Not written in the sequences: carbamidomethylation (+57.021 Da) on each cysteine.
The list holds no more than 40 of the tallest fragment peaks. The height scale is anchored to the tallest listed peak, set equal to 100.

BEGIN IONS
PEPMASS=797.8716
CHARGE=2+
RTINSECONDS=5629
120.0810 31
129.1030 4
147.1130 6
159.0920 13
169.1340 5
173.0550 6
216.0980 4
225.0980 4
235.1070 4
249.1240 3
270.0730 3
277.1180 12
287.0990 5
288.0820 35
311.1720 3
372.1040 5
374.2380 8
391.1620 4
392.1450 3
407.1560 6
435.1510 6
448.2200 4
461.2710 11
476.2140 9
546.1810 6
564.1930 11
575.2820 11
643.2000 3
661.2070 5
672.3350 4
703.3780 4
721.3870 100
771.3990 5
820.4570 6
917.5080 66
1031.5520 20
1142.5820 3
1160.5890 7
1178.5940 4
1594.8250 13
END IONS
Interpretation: DGDFENPVPYSGAVK
Conf.: 99%
Calculated mass: 1593.7311 Da
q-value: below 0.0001
Protein match: Endoplasmic reticulum resident protein 29 (Erp29, P52555)
Residues: 123-137
Protein's organism: Rattus norvegicus
Residues the ladder does not order: D1-G2, P9-Y10, G12-V14
Peak identities:
721.3870 y7
917.5080 y9
288.0820 b3
120.0810 immonium F
1031.5520 y10
277.1180 FE internal
461.2710 y5
575.2820 PYSGAV internal
564.1930 b5
476.2140 PYSGA internal
374.2380 y4
1160.5890 y11
820.4570 y8
435.1510 b4
407.1560 a4
173.0550 b2
147.1130 y1
546.1810 b5-H2O
661.2070 b6-NH3
391.1620 FEN internal
703.3780 y7-H2O
216.0980 SGA internal
129.1030 y1-H2O
270.0730 b3-H2O
311.1720 NPV internal
249.1240 FE-CO internal
392.1450 DFE internal
1142.5820 y11-H2O

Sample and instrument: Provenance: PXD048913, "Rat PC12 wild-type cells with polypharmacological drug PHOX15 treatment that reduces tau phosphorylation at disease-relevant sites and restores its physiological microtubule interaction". Sample species: Rattus norvegicus. Digestion protease: trypsin. The mass spectrometer was Q Exactive.